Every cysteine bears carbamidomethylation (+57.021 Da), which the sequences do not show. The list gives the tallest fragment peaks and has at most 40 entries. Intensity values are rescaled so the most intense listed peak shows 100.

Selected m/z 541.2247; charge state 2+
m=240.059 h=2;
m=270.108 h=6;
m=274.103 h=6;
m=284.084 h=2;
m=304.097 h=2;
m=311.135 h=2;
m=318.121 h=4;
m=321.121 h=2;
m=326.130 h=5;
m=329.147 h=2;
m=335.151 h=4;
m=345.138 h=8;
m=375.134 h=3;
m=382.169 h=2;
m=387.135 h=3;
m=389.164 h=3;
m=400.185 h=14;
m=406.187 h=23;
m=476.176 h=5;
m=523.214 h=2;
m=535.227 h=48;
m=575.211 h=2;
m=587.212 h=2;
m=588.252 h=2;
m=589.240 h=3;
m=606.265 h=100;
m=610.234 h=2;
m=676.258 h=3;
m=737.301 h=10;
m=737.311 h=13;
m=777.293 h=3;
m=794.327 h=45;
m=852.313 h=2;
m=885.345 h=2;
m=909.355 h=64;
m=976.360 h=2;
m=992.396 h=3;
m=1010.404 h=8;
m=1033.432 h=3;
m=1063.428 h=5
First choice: ATDGMAEACR (prob. 0.99)
Precursor mass error: +1.9 ppm; Share of listed intensity explained: 84%; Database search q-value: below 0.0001; Taxon: Caulobacter vibrioides; Precursor neutral mass: 1080.435 Da; Order taken from the database: C9-R10
Assignments: 270.108 (b3-H2O) | 274.103 (int. TDG) | 304.097 (int. DGM) | 318.121 (y2-NH3) | 335.151 (y2) | 345.138 (b4) | 375.134 (int. DGMA) | 389.164 (y3-NH3) | 406.187 (y3) | 476.176 (b5) | 535.227 (y4) | 588.252 (y5-H2O) | 589.240 (y5-NH3) | 606.265 (y5) | 676.258 (b7) | 737.311 (y6) | 777.293 (y7-NH3) | 794.327 (y7) | 909.355 (y8) | 992.396 (y9-H2O) | 1010.404 (y9)

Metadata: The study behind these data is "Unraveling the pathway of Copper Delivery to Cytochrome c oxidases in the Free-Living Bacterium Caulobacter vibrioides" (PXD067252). Source organism: Caulobacter vibrioides NA1000. Sample conditions: strain: NA1000; material: whole cells. The proteins underwent trypsin digestion. Which instrument? timsTOF Pro.